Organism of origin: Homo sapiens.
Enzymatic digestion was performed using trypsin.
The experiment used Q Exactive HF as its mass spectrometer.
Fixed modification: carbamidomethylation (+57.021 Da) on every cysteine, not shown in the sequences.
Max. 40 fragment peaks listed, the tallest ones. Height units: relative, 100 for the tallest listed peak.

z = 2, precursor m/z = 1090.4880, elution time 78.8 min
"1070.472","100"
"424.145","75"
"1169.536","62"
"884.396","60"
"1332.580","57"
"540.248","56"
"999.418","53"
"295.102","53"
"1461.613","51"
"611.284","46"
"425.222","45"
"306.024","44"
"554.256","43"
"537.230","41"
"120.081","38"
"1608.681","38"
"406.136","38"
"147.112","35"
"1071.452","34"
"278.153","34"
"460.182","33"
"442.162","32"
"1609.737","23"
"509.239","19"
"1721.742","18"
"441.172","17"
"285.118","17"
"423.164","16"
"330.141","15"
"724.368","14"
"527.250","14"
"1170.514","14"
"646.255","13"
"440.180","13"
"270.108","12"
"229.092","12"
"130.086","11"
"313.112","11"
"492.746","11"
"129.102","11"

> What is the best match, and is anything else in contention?
GNGTELFEYVADCLADFMK [secure, 99%]

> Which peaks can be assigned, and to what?
m/z 147.112: y1
m/z 278.153: y2
m/z 425.222: y3
m/z 540.248: y4
m/z 611.284: y5
m/z 724.368: y6
m/z 884.396: y7
m/z 999.418: y8
m/z 1070.472: y9
m/z 1169.536: y10
m/z 1332.580: y11
m/z 1461.613: y12
m/z 1608.681: y13
m/z 229.092: b3
m/z 330.141: b4
m/z 129.102: y1-H2O
m/z 130.086: y1-NH3
m/z 313.112: b4-NH3
m/z 441.172: b5-H2O
m/z 442.162: b5-NH3
m/z 554.256: b6-H2O
m/z 440.180: FEY internal
m/z 460.182: ADCL internal
m/z 120.081: imm(F)